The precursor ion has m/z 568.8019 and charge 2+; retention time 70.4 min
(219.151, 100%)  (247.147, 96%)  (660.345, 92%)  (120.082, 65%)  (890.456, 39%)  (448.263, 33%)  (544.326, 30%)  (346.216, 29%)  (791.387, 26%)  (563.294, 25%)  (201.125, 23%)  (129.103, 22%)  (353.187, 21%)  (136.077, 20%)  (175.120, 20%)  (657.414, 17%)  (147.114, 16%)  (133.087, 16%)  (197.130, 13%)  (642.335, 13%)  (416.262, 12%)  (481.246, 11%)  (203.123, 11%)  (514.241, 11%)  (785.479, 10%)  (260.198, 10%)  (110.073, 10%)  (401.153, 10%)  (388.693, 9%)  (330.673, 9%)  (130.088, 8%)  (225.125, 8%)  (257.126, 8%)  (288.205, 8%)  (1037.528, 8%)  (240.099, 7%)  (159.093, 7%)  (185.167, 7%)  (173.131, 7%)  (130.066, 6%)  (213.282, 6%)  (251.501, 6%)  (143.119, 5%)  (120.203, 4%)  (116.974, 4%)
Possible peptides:
1. VFVMPN(deam)GMLK (0.99)
Mods: deamidation on N6 | Chemical formula: C52H85N11O13S2 | Calculated monoisotopic mass: 1135.5770 Da | Precursor error: +10.8 ppm | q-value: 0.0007 | Protein's organism: Homo sapiens | Measured neutral mass: 1135.589 Da | Order taken from the database: G7-M8
Fragment ions: 120.082 F immonium | 129.103 y(1)-H2O | 130.088 y(1)-NH3 | 147.114 y(1) | 219.151 a(2) | 247.147 b(2) | 260.198 y(2) | 330.673 y(6)^2+ | 346.216 b(3) | 401.153 MPN(deam)G internal | 448.263 y(4) | 514.241 PN(deam)GML internal | 563.294 y(5) | 660.345 y(6) | 791.387 y(7) | 890.456 y(8) | 1037.528 y(9)

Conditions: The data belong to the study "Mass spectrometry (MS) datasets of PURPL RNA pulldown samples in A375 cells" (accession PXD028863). In terms of species, the sample is from Homo sapiens. The study asks which proteins bind the long noncoding RNA PURPL in melanoma cells. In vitro-transcribed full-length PURPL RNA and a control EGFP RNA were used as baits for RNA pulldown from A375 cell lysate. Bound proteins were identified by LC-MS/MS, and non-specific EGFP binders were subtracted. Digested with trypsin. Instrument: Orbitrap Fusion (fragmentation by HCD).